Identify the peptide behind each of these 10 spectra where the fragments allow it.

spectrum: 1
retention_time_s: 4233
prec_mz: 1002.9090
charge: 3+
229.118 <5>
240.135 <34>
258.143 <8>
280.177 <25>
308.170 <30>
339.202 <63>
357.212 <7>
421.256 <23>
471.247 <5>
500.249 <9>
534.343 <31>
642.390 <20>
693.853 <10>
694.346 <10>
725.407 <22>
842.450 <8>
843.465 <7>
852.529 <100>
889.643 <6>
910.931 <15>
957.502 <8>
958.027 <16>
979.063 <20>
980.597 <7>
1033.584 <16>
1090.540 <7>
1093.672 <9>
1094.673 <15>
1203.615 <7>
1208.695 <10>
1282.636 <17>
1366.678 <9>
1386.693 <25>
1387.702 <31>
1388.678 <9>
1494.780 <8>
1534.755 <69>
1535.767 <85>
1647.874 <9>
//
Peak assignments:
642.39 → y6
852.53 → y8 +PL
980.60 → y9 +Q
1093.67 → y10 +L
1208.70 → y11 +D
308.17 → b2 +H(cam)L
421.26 → b3 +I
534.34 → b4 +L
843.47 → b14^2
1033.58 → b8-H2O
280.18 → a2
240.14 → internal-VSA-H2O
258.14 → internal-VSA
339.20 → internal-LQP
471.25 → internal-ELLD
ID: H(cam)LILPEKYPPPTELLDLQPLPVSALR 25%; else (cam)-HLILPEKYPPPTELLDLQPLPVSALR 15%; else something else 60%
The fragments leave the site open.

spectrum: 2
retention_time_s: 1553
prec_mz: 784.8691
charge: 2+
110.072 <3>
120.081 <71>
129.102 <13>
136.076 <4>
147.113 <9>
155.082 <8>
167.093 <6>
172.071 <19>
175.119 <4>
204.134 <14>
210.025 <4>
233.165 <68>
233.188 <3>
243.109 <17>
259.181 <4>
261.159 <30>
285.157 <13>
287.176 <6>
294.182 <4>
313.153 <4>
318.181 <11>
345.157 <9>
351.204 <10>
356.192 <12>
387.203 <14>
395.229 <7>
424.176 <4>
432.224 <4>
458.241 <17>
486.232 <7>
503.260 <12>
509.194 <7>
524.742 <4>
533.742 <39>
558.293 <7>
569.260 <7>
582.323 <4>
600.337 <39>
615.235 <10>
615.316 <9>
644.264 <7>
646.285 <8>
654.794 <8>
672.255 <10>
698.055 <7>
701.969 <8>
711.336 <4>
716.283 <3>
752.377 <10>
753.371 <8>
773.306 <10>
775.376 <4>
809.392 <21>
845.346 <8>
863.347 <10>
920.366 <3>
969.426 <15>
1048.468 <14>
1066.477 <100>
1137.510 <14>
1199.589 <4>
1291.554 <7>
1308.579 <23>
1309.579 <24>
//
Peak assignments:
147.11 → y1 +K
294.18 → y2 +F
395.23 → y3 +T
558.29 → y4 +Y
752.38 → y5 +H(cam)
809.39 → y6 +G
969.43 → y7 +C(cam)
1066.48 → y8 +P
533.74 → y8^2
1137.51 → y9 +A
569.26 → y9^2
1308.58 → y11 +GN
654.79 → y11^2
711.34 → y12^2 +L
261.16 → b2 +FL
318.18 → b3 +G
432.22 → b4 +N
503.26 → b5 +A
129.10 → y1-H2O
1048.47 → y8-H2O
524.74 → y8-H2O^2
1291.55 → y11-NH3
646.29 → y11-NH3^2
486.23 → b5-NH3
233.17 → a2
172.07 → internal-GN
243.11 → internal-GNA
285.16 → internal-LGN
356.19 → internal-LGNA
509.19 → internal-PC(cam)GH(cam)
672.26 → internal-PC(cam)GH(cam)Y
773.31 → internal-PC(cam)GH(cam)YT
110.07 → Imm-H
120.08 → Imm-F
136.08 → Imm-Y
1309.58 → y11+i
ID: FLGNAPC(cam)GH(cam)YTFK 75%; else something else 25%

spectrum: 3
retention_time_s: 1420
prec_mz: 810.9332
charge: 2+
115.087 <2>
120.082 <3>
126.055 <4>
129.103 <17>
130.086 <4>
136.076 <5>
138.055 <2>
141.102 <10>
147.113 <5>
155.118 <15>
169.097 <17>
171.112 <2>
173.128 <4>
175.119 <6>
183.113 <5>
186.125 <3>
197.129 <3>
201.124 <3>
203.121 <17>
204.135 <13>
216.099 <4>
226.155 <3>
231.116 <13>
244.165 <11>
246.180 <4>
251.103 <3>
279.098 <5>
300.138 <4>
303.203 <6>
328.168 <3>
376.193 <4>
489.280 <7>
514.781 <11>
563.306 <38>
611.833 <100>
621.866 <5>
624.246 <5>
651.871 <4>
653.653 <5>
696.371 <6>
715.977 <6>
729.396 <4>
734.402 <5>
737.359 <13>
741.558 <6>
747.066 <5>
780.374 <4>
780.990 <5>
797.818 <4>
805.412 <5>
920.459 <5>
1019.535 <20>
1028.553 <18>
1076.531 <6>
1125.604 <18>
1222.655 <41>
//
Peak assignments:
147.11 → y1 +K
246.18 → y2 +V
1028.55 → y8
514.78 → y8^2
1125.60 → y9 +P
563.31 → y9^2
1222.66 → y10 +P
611.83 → y10^2
231.12 → b2 +VM
328.17 → b3 +P
129.10 → y1-H2O
130.09 → y1-NH3
203.12 → a2
141.10 → internal-PA-CO
169.10 → internal-PA
300.14 → internal-MPA
ID: VMPAPPPK(cam)ENAWVK 20%; else VMPAPPPKE(cam)NAWVK 10%; else VMPAPPPKENAWVK(cam) 10%; else something else 60%
The fragments leave the site open.

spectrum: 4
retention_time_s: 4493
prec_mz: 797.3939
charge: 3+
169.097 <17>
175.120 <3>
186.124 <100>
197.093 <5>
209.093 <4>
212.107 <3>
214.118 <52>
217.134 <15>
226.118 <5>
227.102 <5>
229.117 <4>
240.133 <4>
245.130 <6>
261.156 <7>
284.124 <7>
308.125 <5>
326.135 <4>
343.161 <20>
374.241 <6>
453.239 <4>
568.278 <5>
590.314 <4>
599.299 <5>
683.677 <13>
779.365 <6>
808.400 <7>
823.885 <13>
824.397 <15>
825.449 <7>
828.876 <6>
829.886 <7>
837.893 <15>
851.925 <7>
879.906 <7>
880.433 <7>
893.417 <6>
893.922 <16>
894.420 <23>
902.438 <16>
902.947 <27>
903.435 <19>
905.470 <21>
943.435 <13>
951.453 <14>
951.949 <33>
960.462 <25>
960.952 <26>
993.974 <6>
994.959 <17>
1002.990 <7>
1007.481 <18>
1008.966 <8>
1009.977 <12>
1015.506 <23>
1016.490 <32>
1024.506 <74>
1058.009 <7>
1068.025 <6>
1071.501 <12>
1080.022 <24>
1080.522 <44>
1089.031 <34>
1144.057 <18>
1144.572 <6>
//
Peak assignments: nothing assigned
ID: unidentified

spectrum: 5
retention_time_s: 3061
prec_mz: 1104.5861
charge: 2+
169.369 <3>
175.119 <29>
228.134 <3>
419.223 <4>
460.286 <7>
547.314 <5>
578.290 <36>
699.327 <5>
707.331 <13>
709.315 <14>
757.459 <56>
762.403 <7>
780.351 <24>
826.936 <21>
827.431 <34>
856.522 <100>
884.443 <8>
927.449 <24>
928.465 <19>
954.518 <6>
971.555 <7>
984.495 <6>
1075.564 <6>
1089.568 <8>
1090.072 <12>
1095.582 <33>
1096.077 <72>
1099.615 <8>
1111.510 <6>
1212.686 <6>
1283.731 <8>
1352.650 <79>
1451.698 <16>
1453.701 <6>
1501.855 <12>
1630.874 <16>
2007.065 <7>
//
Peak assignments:
175.12 → y1 +R
460.29 → y4 +SVV
547.31 → y5 +S
757.46 → y7 +PL
856.52 → y8 +V
971.56 → y9 +D
1099.62 → y10 +Q
1212.69 → y11 +L
1283.73 → y12 +A
1501.86 → y14 +AF
1630.87 → y15 +E
884.44 → y16^2 +D(na)
578.29 → b5
707.33 → b6 +E
1352.65 → b12
1451.70 → b13 +V
954.52 → y9-NH3
1095.58 → precursor-H2O^2
1096.08 → precursor-NH3^2
ID: IKAQDEAFALQDVPLSSVVR with a sodium ion in place of a proton (+21.982 Da); the site is not settled 90%

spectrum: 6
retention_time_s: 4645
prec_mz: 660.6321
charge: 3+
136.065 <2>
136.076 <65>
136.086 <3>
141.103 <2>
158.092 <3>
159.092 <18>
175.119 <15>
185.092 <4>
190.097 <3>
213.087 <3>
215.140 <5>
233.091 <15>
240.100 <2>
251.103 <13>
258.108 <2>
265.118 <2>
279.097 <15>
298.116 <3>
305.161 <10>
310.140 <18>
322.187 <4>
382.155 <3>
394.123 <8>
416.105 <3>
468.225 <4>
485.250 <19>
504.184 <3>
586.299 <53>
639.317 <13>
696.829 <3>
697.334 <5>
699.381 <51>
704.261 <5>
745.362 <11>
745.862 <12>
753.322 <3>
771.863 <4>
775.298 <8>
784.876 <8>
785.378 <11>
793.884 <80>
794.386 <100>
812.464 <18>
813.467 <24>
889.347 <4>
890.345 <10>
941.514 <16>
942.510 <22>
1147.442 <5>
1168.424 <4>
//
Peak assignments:
175.12 → y1 +R
322.19 → y2 +F
485.25 → y3 +Y
586.30 → y4 +T
699.38 → y5 +L
812.46 → y6 +I
639.32 → y9^2 +WQE(na)
696.83 → y10^2 +D
745.36 → y11^2 +P
793.88 → y12^2 +P
279.10 → b2 +YD
394.12 → b3 +D
889.35 → b7
1168.42 → b9 +QE(na)
158.09 → y1-NH3
305.16 → y2-NH3
468.23 → y3-NH3
784.88 → y12-H2O^2
785.38 → y12-NH3^2
251.10 → a2
185.09 → internal-DP-CO
213.09 → internal-DP
215.14 → internal-LT
265.12 → internal-TY
310.14 → internal-DPP
775.30 → internal-PPDWQE(na)
136.08 → Imm-Y
159.09 → Imm-W
697.33 → y10^2+i
745.86 → y11^2+i
794.39 → y12^2+i
ID: YDDPPDWQEILTYFR with a sodium ion in place of a proton (+21.982 Da); the site is not settled 90%

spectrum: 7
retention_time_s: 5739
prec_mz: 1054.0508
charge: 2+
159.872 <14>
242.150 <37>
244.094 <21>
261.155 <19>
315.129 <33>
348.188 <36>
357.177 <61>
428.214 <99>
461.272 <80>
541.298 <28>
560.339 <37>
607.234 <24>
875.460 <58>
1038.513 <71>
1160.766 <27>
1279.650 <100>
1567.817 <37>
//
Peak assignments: nothing assigned
ID: no confident match

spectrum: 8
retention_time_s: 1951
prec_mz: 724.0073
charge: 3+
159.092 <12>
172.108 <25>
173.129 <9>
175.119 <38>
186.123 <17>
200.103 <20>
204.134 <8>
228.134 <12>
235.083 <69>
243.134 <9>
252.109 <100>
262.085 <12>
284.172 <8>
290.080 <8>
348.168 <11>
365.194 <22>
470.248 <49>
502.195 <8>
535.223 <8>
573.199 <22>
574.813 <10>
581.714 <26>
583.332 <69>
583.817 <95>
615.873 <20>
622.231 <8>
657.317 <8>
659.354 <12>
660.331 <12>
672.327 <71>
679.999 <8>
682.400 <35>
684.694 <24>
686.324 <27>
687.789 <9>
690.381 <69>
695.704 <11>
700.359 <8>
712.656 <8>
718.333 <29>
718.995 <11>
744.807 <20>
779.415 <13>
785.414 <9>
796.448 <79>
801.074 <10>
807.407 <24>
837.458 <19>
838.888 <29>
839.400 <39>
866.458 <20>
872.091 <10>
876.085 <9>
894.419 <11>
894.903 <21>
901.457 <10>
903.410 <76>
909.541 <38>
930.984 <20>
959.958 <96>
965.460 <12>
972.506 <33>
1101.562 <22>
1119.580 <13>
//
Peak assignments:
175.12 → y1 +R
470.25 → y4 +SHA
583.33 → y5 +I
682.40 → y6 +V
796.45 → y7 +N
660.33 → y11^2
838.89 → y14^2 +NQD
903.41 → y15^2 +E
959.96 → y16^2 +I
252.11 → b2 +NH
365.19 → b3 +I
581.71 → b9^2
687.79 → b11^2 +VL
744.81 → b12^2 +N
779.42 → y7-NH3
894.90 → y15-NH3^2
235.08 → b2-NH3
348.17 → b3-NH3
573.20 → b9-NH3^2
718.33 → precursor-NH3^3
228.13 → internal-LN
243.13 → internal-IE
ID: NHIENQDEC(cam)VLNVISHAR, carrying a sodium ion in place of a proton (+21.982 Da) at an undetermined site 90%

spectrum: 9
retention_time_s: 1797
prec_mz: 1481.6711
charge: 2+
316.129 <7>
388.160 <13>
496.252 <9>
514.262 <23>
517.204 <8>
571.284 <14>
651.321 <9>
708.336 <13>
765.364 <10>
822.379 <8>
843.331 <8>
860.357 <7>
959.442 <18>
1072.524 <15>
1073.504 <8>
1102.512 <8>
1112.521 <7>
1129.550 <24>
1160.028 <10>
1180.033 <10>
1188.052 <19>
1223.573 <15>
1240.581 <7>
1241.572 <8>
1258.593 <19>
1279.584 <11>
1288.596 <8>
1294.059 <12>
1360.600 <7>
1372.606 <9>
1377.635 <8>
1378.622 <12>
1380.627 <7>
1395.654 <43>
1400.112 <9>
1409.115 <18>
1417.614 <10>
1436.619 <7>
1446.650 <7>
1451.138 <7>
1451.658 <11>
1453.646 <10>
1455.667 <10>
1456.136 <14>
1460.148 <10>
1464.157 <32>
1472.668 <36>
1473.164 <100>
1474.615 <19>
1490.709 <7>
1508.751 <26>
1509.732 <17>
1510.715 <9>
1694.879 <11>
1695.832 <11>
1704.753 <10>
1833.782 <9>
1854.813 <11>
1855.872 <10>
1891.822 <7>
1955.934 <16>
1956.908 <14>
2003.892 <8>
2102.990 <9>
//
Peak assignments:
514.26 → y4
651.32 → y5 +H
765.36 → y6 +N
959.44 → y7 +H(cam)
1072.52 → y8 +L
1129.55 → y9 +G
1258.59 → y10 +E
1395.65 → y11 +H
1508.75 → y12 +L
1955.93 → y16
2102.99 → y17 +F
1102.51 → y18^2 +T
1188.05 → y20^2 +GN
1223.57 → y21^2 +A
388.16 → b3 +SNW
517.20 → b4 +E
860.36 → b8
1704.75 → b15
1833.78 → b16 +E
2003.89 → b18 +GL
496.25 → y4-H2O
1112.52 → y9-NH3
1240.58 → y10-H2O
1241.57 → y10-NH3
1377.64 → y11-H2O
1378.62 → y11-NH3
1490.71 → y12-H2O
1279.58 → y22-NH3^2
1372.61 → y23-NH3^2
843.33 → b8-NH3
1400.11 → b24-NH3^2
1472.67 → precursor-H2O^2
1473.16 → precursor-NH3^2
316.13 → internal-WE
ID: SNWEAGNTFTC(cam)SVLHEGLH(cam)NHHTEK 60%; else SNWEAGNTFTC(cam)SVLHEGLHNH(cam)HTEK 10%; else something else 30%
The fragments leave the site open.

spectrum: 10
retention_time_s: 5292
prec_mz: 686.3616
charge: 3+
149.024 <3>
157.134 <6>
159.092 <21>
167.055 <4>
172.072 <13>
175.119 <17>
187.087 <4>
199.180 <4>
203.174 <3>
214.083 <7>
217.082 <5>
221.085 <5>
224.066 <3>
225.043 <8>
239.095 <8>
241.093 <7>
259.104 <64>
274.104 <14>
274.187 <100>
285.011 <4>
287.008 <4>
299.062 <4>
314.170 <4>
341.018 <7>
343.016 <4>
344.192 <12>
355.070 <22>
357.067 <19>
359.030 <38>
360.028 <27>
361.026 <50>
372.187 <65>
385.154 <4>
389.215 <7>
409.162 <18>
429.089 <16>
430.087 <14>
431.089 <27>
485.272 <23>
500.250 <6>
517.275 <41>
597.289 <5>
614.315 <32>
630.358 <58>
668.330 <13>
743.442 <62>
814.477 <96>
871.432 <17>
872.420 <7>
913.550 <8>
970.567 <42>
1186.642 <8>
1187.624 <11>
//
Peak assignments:
175.12 → y1 +R
274.19 → y2 +V
389.22 → y3 +D
517.28 → y4 +Q
630.36 → y5 +L
743.44 → y6 +L
814.48 → y7 +A
913.55 → y8 +V
970.57 → y9 +G
1186.64 → y11 +SE
259.10 → b2 +(cam)-SN
372.19 → b3 +I
485.27 → b4 +L
614.32 → b5 +E
871.43 → b7 +AW
500.25 → y4-NH3
241.09 → b2-H2O
597.29 → b5-NH3
668.33 → b6-NH3
344.19 → a3
217.08 → internal-SE
274.10 → internal-SEG
314.17 → internal-LEA
159.09 → Imm-W
ID: (cam)-SNILEAWSEGVALLQDVR 70%; else something else 30%

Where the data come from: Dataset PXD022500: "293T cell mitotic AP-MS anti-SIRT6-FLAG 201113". Species sampled: Homo sapiens. Sample conditions: strain: HEK293T; material: cells; treatment: paclitaxel (mitotic arrest); time: mitosis; medium: DMEM with 10% fetal bovine serum; extract: anti-FLAG immunoprecipitation, in-gel digest. The proteins had been digested by trypsin. Instrument and fragmentation method: Q Exactive HF, HCD.